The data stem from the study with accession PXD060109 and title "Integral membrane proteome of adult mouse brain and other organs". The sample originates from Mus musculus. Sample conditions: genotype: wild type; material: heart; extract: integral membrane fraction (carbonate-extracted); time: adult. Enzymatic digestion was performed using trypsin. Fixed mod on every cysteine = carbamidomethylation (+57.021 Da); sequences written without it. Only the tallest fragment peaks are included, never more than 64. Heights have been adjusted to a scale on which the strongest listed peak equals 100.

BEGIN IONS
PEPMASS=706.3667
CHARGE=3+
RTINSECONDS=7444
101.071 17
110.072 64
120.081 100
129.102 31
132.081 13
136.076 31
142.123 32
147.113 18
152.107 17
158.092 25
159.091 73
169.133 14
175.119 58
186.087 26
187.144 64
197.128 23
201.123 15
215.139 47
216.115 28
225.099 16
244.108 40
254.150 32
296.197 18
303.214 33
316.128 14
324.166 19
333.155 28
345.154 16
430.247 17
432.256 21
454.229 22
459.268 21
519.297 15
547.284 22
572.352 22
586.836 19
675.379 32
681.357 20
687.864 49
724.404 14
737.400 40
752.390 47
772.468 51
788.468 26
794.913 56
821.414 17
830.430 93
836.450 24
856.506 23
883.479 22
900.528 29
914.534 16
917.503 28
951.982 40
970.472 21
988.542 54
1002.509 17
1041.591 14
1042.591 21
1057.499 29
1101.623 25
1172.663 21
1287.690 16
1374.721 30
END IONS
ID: LTGWADVSDALAELKDEKR
Match confidence: 99%
Modified residues: none | Chemical formula: C92H149N25O32 | Explained intensity: 53% | Backbone bonds with an ion: 17 of 18 | Protein: Solute carrier family 2, facilitated glucose transporter member 4 (Slc2a4, P14142) | Protein positions: 247-265 | Taxon: Mus musculus | Order taken from the database: G3-W4
Ion assignments:
  158.09 y1-NH3
  159.09 Imm-W
  175.12 y1
  187.14 a2
  197.13 b2-H2O
  215.14 b2
  216.12 internal-GW-CO
  244.11 internal-GW
  254.15 b3-H2O
  303.21 y2
  345.15 internal-TGW
  432.26 y3
  547.28 y4
  586.84 y10++
  675.38 y5
  687.86 y12++
  737.40 y13++
  788.47 y6
  794.91 y14++
  830.43 y15++
  917.50 y7
  951.98 y17++
  988.54 y8
  1002.51 y18++
  1101.62 y9
  1172.66 y10
  1287.69 y11
  1374.72 y12